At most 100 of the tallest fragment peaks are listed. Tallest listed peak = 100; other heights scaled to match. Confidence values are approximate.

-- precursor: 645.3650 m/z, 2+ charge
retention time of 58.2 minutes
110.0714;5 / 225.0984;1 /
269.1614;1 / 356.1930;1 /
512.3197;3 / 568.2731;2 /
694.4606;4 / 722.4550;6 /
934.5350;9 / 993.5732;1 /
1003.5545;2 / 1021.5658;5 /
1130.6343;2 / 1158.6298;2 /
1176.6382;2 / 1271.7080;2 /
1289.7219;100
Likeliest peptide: RLIEPIPDSHI
Reliability: 0.99
Next best: none found
Mods: none | Chemical formula: C58H96N16O17 | Share of listed intensity explained: 96% | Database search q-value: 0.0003 | Organism: Homo sapiens | Neutral mass: 1288.715 Da
Identified fragments: 110.07 immonium H, 269.16 y(2), 356.19 y(3), 512.32 b(4), 568.27 y(5), 694.46 a(6), 722.46 b(6), 934.54 b(8), 993.57 a(9), 1003.55 b(9)-H2O, 1021.57 b(9), 1130.63 a(10), 1158.63 b(10), 1289.72 prec

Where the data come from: The sample was prepared from Homo sapiens. Recorded for this sample: run type: fraction series; strain: SK-N-MC expressing HLA-A*02:01; material: cells; health: Ewing sarcoma; treatment: untreated; extract: HLA class I peptides (bb7.2 immunoprecipitation); fraction: 1. The analysis was done without digesting the sample with a protease. These spectra were measured on Orbitrap Fusion.